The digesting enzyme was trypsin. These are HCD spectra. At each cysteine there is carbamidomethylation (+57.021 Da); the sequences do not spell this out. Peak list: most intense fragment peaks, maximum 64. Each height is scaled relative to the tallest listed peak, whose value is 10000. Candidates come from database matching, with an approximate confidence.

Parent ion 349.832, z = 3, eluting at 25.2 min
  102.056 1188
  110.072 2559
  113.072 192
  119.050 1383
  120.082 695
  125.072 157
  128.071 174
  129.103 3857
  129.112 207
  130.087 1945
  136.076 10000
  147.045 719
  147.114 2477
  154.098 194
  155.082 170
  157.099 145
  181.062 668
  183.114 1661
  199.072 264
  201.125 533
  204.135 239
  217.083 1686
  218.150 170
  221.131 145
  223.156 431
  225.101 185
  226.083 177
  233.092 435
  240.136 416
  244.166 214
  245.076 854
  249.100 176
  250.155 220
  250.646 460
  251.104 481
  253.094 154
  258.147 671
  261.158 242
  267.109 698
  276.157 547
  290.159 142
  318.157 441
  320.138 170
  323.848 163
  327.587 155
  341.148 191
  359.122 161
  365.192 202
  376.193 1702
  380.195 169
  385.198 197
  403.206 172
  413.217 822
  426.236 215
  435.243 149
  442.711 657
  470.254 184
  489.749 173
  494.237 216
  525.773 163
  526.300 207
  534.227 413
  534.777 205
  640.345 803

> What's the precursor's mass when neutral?
Mass (neutral) 1046.474 Da, computed as (m/z − 1.00728) × 3.

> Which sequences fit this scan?
YDENLHEK
Match confidence: 0.99
Alternatives: n/a

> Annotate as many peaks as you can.
- y1, 147.114
- y2, 276.157
- y3, 413.217
- y4, 526.300
- y5, 640.345
- y6++, 385.198
- y7++, 442.711
- y1-H2O, 129.103
- y1-NH3, 130.087
- y2-H2O, 258.147
- y6-H2O++, 376.193
- a2, 251.104
- int DE-CO, 217.083
- int DE, 245.076
- int HE-H2O, 249.100
- int HE, 267.109
- int DEN, 359.122
- int LHE, 380.195
- int ENLH, 494.237
- imm(E), 102.056
- imm(H), 110.072
- imm(Y), 136.076

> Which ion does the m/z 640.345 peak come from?
m/z 640.345 is due to y5, that is, the last 5 residues (NLHEK), charge 1+.

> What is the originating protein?
Intermembrane lipid transfer protein VPS13D (VPS13D, Q5THJ4), residues 3965 to 3972.

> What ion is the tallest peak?
m/z 136.076 corresponds to imm(Y), i.e. the immonium ion of tyrosine.